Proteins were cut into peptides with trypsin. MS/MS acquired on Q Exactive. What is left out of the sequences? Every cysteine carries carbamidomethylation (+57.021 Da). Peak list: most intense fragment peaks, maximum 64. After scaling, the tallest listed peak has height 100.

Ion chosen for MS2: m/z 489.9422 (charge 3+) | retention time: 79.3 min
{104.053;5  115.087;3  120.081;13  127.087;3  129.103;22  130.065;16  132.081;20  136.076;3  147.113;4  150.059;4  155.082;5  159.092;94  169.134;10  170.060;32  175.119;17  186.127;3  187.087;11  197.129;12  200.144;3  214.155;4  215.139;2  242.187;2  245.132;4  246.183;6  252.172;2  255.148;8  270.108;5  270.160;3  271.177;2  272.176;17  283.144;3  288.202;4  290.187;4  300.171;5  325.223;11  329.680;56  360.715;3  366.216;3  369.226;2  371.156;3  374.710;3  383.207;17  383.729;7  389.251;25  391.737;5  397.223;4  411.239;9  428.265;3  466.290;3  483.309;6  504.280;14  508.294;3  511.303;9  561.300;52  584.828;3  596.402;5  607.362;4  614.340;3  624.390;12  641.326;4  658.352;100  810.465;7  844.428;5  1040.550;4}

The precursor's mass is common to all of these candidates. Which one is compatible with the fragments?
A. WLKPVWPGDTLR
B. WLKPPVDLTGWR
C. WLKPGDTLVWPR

Selected: A, WLKPVWPGDTLR.

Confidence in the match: 99%
Peak annotations: 127.087 (int. PG-28), 155.082 (int. PG), 159.092 (imm. W), 169.134 (int. PV-28), 175.119 (y1), 197.129 (int. PV), 215.139 (int. TL), 242.187 (int. LK), 270.108 (int. PGD), 271.177 (y2-17), 272.176 (a2), 288.202 (y2), 300.171 (b2), 325.223 (int. KPV), 329.680 (y6^2), 371.156 (int. PGDT), 383.207 (int. PVW), 389.251 (y3), 397.223 (b6-17^2), 411.239 (b3-17), 428.265 (b3), 504.280 (y4), 508.294 (b4-17), 511.303 (int. KPVW), 561.300 (y5), 584.828 (y10^2), 607.362 (b5-17), 624.390 (b5), 641.326 (y6-17), 658.352 (y6), 810.465 (b6), 844.428 (y7), 1040.550 (y9)